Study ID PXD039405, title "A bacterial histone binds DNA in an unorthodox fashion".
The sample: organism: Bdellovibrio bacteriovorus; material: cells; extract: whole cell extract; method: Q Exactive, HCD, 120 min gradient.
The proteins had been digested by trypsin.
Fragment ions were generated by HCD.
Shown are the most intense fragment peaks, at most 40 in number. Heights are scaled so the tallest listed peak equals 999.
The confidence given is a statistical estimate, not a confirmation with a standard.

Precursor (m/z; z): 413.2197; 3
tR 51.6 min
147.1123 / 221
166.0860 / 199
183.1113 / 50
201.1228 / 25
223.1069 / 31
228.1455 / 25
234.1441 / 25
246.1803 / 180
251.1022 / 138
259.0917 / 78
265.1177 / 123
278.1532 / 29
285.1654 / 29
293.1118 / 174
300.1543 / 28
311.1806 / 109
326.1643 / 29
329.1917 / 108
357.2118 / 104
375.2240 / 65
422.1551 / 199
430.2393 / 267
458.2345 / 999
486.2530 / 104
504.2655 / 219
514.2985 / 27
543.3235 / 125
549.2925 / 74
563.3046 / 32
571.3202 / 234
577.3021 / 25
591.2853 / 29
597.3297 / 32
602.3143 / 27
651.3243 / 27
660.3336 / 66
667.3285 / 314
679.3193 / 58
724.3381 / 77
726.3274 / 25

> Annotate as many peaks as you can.
147.1123,y1
228.1455,b2
246.1803,y2
259.0917,internal EE
265.1177,internal YE-28
293.1118,internal YE
311.1806,b3-18
329.1917,b3
357.2118,y3-18
375.2240,y3
422.1551,internal YEE
430.2393,a4
458.2345,b4
486.2530,y4-18
504.2655,y4
543.3235,a5
571.3202,b5
667.3285,y5

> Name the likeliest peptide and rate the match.
RATEIYEEVK
Assignment confidence: high

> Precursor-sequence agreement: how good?
m/z (calc) = 413.2189; error = +1.8 ppm.